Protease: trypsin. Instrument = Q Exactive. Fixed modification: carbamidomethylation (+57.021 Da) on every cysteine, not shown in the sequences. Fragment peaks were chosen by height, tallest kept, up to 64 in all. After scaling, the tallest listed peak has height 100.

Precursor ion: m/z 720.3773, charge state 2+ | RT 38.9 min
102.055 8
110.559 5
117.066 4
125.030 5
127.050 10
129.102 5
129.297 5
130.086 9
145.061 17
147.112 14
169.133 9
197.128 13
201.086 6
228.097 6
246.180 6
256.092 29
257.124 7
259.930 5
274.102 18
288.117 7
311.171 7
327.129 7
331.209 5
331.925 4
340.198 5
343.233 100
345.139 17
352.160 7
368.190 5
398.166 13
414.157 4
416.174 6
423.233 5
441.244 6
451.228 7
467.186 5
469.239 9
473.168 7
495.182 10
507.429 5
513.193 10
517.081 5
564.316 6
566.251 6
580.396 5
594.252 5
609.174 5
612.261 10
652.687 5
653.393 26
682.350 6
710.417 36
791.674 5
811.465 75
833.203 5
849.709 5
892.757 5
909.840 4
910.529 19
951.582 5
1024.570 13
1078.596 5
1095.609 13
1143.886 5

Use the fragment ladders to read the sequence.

For the precursor at m/z 720.3773 in charge state 2+, the neutral mass is 1438.740 Da.

From a start of water plus a proton (19.018), the y ions read from the C-terminal end:
y1 147.112: +128.094 = K
y2 246.180: +99.068 = V
y3 343.233: +97.053 = P
y? 653.393: +310.160 = unidentified residues
y? 710.417: +57.024 = G
y? 811.465: +101.048 = T
y? 910.529: +99.064 = V
y? 1024.570: +114.041 = N
y? 1095.609: +71.039 = A
Interval from the last y ion to the full peptide (MH+): 344.14 = unidentified residues

Starting from a proton (1.007), the b series reads from the N-terminus:
b2 145.061: +144.054 = a gap that could be G + S
b3 274.102: +129.041 = E
b4 345.139: +71.037 = A
b5 416.174: +71.035 = A

That gives {144.054}EAANVTG{310.160}PVK; these steps do not settle the rest.

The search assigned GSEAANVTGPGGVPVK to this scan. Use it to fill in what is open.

144.054 Da is GS, whose residues add up to 144.053.
310.160 Da is PGGV, whose residues add up to 310.164.
Whole peptide: calculated 1438.742 Da, measured 1438.740.

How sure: secure
Annotated peaks:
102.055 imm E
117.066 a2
127.050 b2-H2O
129.102 y1-H2O
130.086 y1-NH3
145.061 b2
147.112 y1
169.133 int. VP-CO
197.128 int. VP
201.086 int. EA
246.180 y2
256.092 b3-H2O
257.124 int. AAN
274.102 b3
288.117 int. SEA
311.171 int. PGGV
327.129 b4-H2O
343.233 y3
345.139 b4
398.166 b5-H2O
416.174 b5
513.193 b6-NH3
612.261 b7-NH3
653.393 y7
710.417 y8
811.465 y9
910.529 y10
1024.570 y11
1078.596 y12-NH3
1095.609 y12